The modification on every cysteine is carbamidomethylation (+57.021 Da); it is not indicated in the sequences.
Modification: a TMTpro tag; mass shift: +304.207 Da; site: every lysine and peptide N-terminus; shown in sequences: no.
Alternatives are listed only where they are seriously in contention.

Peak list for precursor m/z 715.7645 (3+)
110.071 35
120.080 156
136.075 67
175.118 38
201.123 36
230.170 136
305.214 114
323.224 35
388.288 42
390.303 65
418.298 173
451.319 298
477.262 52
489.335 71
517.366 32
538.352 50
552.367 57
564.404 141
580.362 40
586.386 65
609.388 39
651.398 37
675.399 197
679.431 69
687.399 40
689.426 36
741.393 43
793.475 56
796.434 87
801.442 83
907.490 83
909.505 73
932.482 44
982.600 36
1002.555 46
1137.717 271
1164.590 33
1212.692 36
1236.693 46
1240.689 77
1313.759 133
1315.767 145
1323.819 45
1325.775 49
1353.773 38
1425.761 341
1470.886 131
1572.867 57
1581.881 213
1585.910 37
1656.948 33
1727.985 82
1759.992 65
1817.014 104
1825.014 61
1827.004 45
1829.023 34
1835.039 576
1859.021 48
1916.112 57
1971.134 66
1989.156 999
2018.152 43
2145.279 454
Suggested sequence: unknown
Precursor neutral mass: 2144.272 Da

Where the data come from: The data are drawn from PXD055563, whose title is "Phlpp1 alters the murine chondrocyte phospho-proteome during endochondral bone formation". The sample analysed here came from Mus musculus. Sample conditions: material: chondrocytes; extract: total protein (unenriched); fraction: 05. Proteins were subjected to digestion with trypsin. Mass spectrometer: Orbitrap Fusion Lumos.